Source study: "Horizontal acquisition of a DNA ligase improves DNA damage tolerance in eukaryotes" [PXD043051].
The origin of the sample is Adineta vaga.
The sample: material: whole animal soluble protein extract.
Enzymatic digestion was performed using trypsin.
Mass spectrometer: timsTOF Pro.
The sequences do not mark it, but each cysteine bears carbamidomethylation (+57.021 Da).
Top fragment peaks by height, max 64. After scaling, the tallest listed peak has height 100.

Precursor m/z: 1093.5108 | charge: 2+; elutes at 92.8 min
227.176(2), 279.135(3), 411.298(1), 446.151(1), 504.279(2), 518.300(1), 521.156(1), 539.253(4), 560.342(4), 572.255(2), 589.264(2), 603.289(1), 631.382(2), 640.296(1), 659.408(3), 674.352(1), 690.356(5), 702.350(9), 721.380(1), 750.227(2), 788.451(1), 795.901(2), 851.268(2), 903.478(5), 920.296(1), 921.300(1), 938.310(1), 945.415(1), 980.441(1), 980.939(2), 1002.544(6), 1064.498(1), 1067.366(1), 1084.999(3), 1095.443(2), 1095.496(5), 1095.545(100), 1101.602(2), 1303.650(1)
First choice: (+42.01)-M(+15.99)DDTNDTSFVVDEVSNVIK - good
Modifications: acetylation on the N-terminus and oxidation on M1; Theoretical neutral mass: 2184.9733 Da; Explained intensity: 18%; Cleavages seen: 10 of 18; Precursor neutral mass: 2185.007 Da; Residues the ladder does not order: M1-T4, N5-D6, S15-K19
Ions assigned: 560.342 y5, 659.408 y6, 788.451 y7, 903.478 y8, 1002.544 y9, 1101.602 y10, 521.156 b4, 750.227 b6, 851.268 b7, 938.310 b8, 920.296 b8-H2O, 1067.366 b9-H2O, 1084.999 p-NH3 2+, 921.300 b8-H2O iso1
Likely also present: LLLAGYDDFNCNVWDTLR (2+), giving 227.176 b2, 411.298 b4, 504.279 y4, 631.382 b6, 690.356 y5